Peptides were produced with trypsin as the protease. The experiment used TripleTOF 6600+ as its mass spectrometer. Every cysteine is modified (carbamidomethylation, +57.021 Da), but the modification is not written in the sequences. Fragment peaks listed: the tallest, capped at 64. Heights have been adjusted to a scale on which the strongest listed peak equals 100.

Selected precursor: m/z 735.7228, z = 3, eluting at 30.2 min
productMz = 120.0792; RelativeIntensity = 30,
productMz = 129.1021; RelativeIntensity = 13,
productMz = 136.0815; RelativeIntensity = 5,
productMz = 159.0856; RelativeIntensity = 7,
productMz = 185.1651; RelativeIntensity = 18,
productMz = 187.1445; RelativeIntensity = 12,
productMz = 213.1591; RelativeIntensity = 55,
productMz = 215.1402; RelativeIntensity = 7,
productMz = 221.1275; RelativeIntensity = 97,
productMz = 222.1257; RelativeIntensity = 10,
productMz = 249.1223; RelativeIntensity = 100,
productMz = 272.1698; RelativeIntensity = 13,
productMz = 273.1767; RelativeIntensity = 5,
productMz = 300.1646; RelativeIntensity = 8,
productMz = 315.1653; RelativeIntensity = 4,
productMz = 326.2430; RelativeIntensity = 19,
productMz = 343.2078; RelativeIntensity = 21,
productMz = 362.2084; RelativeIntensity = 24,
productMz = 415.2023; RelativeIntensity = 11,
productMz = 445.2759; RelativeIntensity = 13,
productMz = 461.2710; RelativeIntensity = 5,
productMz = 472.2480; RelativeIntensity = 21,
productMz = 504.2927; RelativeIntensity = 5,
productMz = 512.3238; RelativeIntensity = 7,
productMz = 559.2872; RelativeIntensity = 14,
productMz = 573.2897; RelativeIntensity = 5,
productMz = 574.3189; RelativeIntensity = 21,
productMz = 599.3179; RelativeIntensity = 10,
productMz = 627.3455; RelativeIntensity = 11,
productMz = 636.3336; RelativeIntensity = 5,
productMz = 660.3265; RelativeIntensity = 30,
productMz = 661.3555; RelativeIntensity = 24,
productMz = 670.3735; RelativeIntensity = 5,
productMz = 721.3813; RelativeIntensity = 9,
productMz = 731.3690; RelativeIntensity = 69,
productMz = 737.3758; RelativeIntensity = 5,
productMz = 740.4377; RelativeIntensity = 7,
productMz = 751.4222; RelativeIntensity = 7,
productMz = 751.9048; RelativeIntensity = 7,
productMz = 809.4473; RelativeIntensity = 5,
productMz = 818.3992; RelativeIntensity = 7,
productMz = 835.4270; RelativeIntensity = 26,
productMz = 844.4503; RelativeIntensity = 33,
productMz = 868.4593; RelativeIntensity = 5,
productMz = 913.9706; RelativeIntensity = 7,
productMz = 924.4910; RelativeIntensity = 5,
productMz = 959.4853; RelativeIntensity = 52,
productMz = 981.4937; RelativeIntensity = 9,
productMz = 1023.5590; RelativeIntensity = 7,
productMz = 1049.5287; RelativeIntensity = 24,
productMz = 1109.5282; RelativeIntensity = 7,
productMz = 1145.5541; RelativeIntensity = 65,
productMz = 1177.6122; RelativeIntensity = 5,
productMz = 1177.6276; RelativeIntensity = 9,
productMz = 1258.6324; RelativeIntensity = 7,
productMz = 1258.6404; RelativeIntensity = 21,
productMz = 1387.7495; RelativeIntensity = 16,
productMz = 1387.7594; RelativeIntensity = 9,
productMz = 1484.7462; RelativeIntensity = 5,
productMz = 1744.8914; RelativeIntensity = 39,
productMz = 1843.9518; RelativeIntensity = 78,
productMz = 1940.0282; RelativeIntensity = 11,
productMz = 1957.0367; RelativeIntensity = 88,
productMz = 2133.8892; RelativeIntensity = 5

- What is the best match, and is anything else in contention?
  TFIVNENPLKDVNFELGQK
Certainty: firm
Other candidates: n/a

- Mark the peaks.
  immonium F = 120.0792; y1-H2O = 129.1021; a2 = 221.1275; b2 = 249.1223; y3-NH3 = 315.1653; b3 = 362.2084; y4 = 445.2759; b4 = 461.2710; y5 = 574.3189; b11^2 = 636.3336; y6 = 721.3813; b7 = 818.3992; y7 = 835.4270; y16-NH3^2 = 913.9706; y9 = 1049.5287; y10 = 1177.6276; y12 = 1387.7594; b13 = 1484.7462; y15 = 1744.8914; y16 = 1843.9518; y17-NH3 = 1940.0282; y17 = 1957.0367
Likely also present: LVIWDLATSEPAR [z=2] - b2 = 213.1591; b3 = 326.2430; y3 = 343.2078; y4 = 472.2480; b4 = 512.3238; b5 = 627.3455; y6 = 660.3265; y7 = 731.3690; b6 = 740.4377; y8 = 844.4503; y10 = 1145.5541; y11 = 1258.6404